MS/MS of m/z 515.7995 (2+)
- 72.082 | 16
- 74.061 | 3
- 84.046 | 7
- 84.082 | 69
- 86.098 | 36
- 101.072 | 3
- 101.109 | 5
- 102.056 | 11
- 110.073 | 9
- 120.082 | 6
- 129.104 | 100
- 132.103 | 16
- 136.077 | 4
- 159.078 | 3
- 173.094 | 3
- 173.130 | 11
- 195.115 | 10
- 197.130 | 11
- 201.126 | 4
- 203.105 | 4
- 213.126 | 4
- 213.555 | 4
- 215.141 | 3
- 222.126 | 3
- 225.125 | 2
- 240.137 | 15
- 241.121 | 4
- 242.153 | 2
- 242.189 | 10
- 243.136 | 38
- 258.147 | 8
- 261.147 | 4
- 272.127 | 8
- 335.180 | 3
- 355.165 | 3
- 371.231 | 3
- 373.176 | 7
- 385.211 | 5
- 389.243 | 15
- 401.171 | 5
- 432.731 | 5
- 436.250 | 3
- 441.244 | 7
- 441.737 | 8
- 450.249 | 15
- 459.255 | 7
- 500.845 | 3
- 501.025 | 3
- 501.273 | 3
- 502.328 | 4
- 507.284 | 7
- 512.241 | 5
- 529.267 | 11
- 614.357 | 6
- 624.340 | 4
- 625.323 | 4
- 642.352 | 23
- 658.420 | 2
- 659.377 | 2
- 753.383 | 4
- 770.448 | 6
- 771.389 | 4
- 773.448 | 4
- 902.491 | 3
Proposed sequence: KEDGVIKEL (0.99)
Mods: none
Elemental formula: C45H79N11O16
Mass error: +13.4 ppm
Explained intensity: 64%
Backbone bonds with an ion: 7 of 8
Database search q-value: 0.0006
Source protein: Rotatin (RTTN, Q86VV8)
Neutral mass: 1029.584 Da
Order not shown by the fragments: G4-V5
Explained peaks:
84.082 immonium K-NH3
243.136 y2-H2O
86.098 immonium L/I
642.352 b6
132.103 y1
72.082 immonium V
389.243 y3
240.137 b2-H2O
450.249 b8 2+
529.267 b5
102.056 immonium E
242.189 int IK
272.127 int DGV
441.737 b8-NH3 2+
258.147 b2
373.176 b3
441.244 b8-H2O 2+
84.046 immonium E-H2O
507.284 prec-NH3 2+
770.448 b7
614.357 a6
401.171 int EDGV
512.241 b5-NH3
101.109 a1
385.211 int DGVI
624.340 b6-H2O
241.121 b2-NH3
261.147 y2
773.448 y7
502.328 y4
625.323 b6-NH3
501.273 a5
902.491 y8
371.231 y3-H2O
355.165 b3-H2O
658.420 y6

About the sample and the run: Derived from Homo sapiens. The sample: strain: HAP1; material: cultured cells; extract: HLA class I immunopeptides (W6/32 immunoprecipitation). The peptides went into the measurement without being digested by a protease. Recorded with HCD fragmentation (instrument: Q Exactive HF).